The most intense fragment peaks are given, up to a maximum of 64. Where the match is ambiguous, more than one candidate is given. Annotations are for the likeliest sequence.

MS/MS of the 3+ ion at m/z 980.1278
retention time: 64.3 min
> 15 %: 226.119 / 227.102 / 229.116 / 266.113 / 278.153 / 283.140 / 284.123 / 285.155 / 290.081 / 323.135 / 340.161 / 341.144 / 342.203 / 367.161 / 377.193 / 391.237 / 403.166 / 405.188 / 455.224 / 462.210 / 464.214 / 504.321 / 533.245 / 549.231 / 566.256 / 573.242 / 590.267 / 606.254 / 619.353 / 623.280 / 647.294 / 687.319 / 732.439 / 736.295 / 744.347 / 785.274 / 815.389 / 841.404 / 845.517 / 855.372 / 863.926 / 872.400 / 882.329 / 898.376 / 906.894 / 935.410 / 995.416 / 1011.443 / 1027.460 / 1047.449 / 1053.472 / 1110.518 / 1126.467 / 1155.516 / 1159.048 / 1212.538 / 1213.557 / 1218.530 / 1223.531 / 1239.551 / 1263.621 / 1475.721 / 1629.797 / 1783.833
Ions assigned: y2 +MK (278.153), y3 +I (391.237), y4 +I (504.321), y5 +D (619.353), y6 +L (732.439), y7 +I (845.517), y10 +EC(cam)E (1263.621), y12 +PD (1475.721), y14 +PG (1629.797), y14++ (815.389), y15++ +P (863.926), y16 +G (1783.833), b3 +GPE (284.123), b4 +G (341.144), b6 +PQ (566.256), b7 +G (623.280), b11 (1027.460), b12 +Q (1155.516), b13 +G (1212.538), b21++ (1047.449), b3-H2O (266.113), b4-H2O (323.135), b6-NH3 (549.231), b7-NH3 (606.254), b10-H2O (872.400), PQ internal (226.119), PE internal (227.102), LD internal (229.116), GPQ internal (283.140), EC(cam) internal (290.081), GPQG internal (340.161), ILD internal (342.203), PGPD internal (367.161), C(cam)EI internal (403.166), PP(ox)GH internal (405.188), PPGPD internal (464.214), PP(ox)GHQ internal (533.245), PP(ox)GHQG internal (590.267)
What it could be: {"GPEGPQGPP(ox)GHQGPPGPDEC(cam)EILDIIMK": "70%", "anything else": "30%"}

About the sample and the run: In terms of species, the sample is from Homo sapiens. Protein digestion was performed with trypsin. Data were collected on LTQ Orbitrap Velos.